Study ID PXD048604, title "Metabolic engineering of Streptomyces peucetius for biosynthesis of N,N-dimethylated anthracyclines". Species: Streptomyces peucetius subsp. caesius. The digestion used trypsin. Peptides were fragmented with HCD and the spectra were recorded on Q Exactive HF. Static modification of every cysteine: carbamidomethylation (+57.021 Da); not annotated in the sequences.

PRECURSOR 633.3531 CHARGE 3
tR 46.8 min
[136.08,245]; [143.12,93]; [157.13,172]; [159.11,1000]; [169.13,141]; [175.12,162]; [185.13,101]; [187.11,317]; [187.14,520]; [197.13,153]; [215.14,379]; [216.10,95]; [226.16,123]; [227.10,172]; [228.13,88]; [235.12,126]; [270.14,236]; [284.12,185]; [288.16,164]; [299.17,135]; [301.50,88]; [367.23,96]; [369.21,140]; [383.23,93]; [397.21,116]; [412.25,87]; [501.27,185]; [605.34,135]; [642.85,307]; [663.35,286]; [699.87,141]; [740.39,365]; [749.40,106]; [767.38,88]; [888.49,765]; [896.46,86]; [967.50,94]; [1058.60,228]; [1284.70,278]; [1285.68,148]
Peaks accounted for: imm Y 136.08, a2 159.11, y1 175.12, b2 187.11, int(TL-CO) 187.14, int(TL-H2O) 197.13, int(TL) 215.14, int(PK) 226.16, int(PE) 227.10, b3-H2O 270.14, int(PEG) 284.12, b3 288.16, b4-H2O 383.23, int(PEGL) 397.21, y11²⁺ 642.85, y5 663.35, y12²⁺ 699.87, y13-H2O²⁺ 740.39, y13²⁺ 749.40, y7 888.49, y9 1058.60, y11 1284.70
Interpretation: SVTLVNPEGLPKPEVYR (confidence 99%)
Mods: none | Calculated monoisotopic mass: 1897.0309 Da | Cleavages seen: 9 of 16 | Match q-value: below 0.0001 | Order taken from the database: S1-V2, P7-E8, G9-L10, P11-K12, P13-Y16